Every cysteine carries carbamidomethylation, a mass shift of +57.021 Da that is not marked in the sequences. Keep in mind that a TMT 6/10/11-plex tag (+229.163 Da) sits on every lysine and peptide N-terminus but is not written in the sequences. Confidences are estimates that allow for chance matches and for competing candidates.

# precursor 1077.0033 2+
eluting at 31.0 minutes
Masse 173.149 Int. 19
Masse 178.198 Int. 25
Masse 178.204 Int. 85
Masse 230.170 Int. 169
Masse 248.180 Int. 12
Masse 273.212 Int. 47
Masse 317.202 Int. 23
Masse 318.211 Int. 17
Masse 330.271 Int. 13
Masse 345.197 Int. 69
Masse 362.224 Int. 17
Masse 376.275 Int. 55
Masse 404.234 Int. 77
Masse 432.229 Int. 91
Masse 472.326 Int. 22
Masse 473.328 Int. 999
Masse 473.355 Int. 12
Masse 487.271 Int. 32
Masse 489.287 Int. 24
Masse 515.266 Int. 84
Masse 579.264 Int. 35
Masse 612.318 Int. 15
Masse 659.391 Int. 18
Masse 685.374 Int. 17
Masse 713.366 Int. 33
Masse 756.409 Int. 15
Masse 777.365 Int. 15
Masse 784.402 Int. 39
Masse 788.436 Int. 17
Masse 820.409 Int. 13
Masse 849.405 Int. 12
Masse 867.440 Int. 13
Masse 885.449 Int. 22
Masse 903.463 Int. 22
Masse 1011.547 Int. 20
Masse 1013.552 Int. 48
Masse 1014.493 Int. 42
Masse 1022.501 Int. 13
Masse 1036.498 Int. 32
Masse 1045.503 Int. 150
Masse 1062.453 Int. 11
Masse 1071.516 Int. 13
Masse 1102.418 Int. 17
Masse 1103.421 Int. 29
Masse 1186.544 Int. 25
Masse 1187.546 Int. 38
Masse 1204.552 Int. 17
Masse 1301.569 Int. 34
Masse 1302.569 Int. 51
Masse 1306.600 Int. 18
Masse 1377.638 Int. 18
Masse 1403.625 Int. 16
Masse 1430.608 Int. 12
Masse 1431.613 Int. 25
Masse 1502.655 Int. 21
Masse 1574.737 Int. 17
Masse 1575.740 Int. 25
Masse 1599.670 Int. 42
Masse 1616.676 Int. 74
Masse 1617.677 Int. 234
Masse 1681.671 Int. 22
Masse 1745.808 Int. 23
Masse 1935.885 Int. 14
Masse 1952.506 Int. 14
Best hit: DSM(+15.99)PTATEGDDEADPK, 99%
Matched intensity: 64%; Bonds covered: 10 of 15; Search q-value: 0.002; From protein: Selenocysteine-specific elongation factor (Eefsec, Q9JHW4); Taxon: Mus musculus; Precursor neutral mass: 2151.992 Da; Order not fixed by the main ion series: P4-T5, A6-T7, E8-D10, A13-D14
Fragment assignments: intact tag (230.170), a(1) (317.202), b(1) (345.197), y(1) (376.275), a(2) (404.234), b(2) (432.229), y(2) (473.328), b(3)-CH4SO (515.266), b(3) (579.264), b(4)-CH4SO (612.318), y(4) (659.391), b(5)-CH4SO (713.366), b(5) (777.365), b(6)-CH4SO (784.402), y(5) (788.436), y(6)-H2O (885.449), y(6) (903.463), b(8)-CH4SO (1014.493), b(9)-CH4SO (1071.516), y(9)-H2O (1186.544), y(9) (1204.552), b(11)-CH4SO (1301.569), b(11)-CH4SO M+1 (1302.569), b(12)-CH4SO (1430.608), y(13) (1574.737), y(13) M+1 (1575.740), b(14)-CH4SO (1616.676)

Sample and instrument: Source species: Mus musculus. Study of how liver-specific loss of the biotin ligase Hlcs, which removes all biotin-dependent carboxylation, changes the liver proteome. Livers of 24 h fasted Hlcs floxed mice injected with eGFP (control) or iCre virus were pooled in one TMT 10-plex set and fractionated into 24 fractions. Conditions of this sample: run type: fraction series; material: liver; genotype: Hlcs floxed; time: 24 h fasted; tmt mix: eGFP-injected control and iCre-injected Hlcs liver knockout; fraction: 16. For digestion, trypsin was used. Spectra from Orbitrap Fusion Lumos, fragmentation method HCD.